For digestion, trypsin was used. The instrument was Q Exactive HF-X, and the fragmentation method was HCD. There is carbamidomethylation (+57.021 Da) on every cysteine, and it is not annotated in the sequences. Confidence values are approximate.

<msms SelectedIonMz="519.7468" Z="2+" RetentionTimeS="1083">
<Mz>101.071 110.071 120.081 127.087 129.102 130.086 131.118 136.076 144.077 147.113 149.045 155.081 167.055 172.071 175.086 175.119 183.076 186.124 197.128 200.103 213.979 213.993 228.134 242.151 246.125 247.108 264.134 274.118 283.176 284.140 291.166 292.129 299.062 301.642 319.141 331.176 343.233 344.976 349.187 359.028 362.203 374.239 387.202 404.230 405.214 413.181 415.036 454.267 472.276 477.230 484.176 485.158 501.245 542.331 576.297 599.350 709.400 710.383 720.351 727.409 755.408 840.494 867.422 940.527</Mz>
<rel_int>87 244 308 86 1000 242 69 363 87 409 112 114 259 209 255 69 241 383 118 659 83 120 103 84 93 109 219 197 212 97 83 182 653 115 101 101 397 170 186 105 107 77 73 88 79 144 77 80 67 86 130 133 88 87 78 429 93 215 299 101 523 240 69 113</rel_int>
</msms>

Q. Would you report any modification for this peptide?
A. The answer is no.

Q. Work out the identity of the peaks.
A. y1 = 147.11, y3 = 291.17, y4 = 362.20, y5 = 477.23, y6 = 576.30, y8 = 720.35, y9 = 867.42, b2 = 172.07, b3 = 319.14, y1-H2O = 129.10, y1-NH3 = 130.09, y2-H2O = 186.12, a2 = 144.08, imm(F) = 120.08

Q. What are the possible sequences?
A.
1. NGFGSVDASGK, 99%
Probable second peptide in the scan: AQIQGPANIK (2+), giving b2 = 200.10, y3 = 374.24, y5 = 542.33, y6 = 599.35, y7 = 727.41, y8 = 840.49